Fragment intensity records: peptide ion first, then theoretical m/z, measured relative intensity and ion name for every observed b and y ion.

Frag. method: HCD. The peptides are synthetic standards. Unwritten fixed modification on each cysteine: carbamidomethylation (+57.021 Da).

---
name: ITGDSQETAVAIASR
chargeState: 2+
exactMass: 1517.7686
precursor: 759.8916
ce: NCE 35
peak_mz: [175.119, 215.139, 262.151, 333.188, 387.187, 446.272, 517.309, 602.278, 616.378, 687.415, 731.321, 788.462, 903.405, 917.505, 1045.564, 1132.596, 1247.623, 1304.644, 1405.692]
RelativeIntensity: [32, 29, 14, 52, 10, 26, 78, 4, 52, 58, 4, 100, 3, 97, 38, 53, 14, 65, 16]
ann: ["y1", "b2", "y2", "y3", "b4", "y4", "y5", "b6", "y6", "y7", "b7", "y8", "b9", "y9", "y10", "y11", "y12", "y13", "y14"]

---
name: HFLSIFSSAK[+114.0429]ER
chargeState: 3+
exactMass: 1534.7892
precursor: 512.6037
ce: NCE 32
peak_mz: [175.119, 273.653, 285.135, 304.162, 309.172, 352.688, 396.204, 398.219, 416.721, 469.738, 485.251, 546.299, 598.335, 617.337, 704.369, 745.403, 791.401, 832.435, 938.469]
RelativeIntensity: [13, 2, 29, 13, 4, 9, 6, 19, 2, 3, 45, 40, 58, 44, 69, 16, 100, 2, 17]
ann: ["y1", "y3(2+)", "b2", "y2", "y4(2+)", "y5(2+)", "y6(2+)", "b3", "b7(2+)", "y7(2+)", "b4", "y3", "b5", "y4", "y5", "b6", "y6", "b7", "y7"]